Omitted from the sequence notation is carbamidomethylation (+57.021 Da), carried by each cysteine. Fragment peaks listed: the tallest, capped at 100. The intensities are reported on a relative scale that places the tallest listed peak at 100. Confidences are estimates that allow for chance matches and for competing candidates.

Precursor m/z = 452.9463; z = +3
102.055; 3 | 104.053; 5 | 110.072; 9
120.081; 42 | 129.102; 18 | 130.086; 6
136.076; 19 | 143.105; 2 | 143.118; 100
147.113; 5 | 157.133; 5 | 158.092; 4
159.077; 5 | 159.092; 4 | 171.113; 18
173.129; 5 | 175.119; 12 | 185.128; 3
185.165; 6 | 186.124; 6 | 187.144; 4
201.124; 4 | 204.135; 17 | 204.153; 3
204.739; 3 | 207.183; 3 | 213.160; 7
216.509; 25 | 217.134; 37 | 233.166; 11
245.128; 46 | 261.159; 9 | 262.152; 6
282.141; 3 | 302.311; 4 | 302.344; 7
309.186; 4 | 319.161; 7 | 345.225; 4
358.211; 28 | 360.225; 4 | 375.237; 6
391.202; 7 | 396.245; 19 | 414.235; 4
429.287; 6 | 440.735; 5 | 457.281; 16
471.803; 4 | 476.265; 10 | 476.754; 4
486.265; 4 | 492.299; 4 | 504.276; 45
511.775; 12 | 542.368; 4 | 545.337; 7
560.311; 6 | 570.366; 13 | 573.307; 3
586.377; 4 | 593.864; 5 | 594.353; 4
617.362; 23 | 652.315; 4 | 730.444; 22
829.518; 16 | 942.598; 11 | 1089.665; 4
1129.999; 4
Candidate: GIPFIVLIGKDGK
Chance of being right: 99%
Elemental formula: C65H109N15O16; Neutral mass: 1355.817 Da; Stretches of unproven order: G1-I2, G9-K10
Peaks accounted for:
mz,ion
120.081,Imm-F
129.102,y1-H2O
130.086,y1-NH3
143.118,a2
147.113,y1
171.113,b2
185.165,int. IV-CO
186.124,y2-H2O
204.135,y2
213.160,int. IV
217.134,int. PF-CO
233.166,int. FI-CO
245.128,int. PF
261.159,int. FI
309.186,y6++
319.161,y3
358.211,int. IPF
360.225,int. FIV
396.245,y11+++
414.235,int. IGKD
457.281,int. PFIV
471.803,y9++
486.265,y5-H2O
504.276,y5
545.337,y10++
570.366,int. PFIVL
593.864,y11++
617.362,y6
730.444,y7
829.518,y8
942.598,y9
1089.665,y10

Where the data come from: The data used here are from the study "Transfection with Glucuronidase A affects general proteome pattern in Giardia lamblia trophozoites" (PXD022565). Organism(s): Giardia duodenalis assemblage B. Enzyme: trypsin. Spectra from Q Exactive HF, fragmentation method HCD.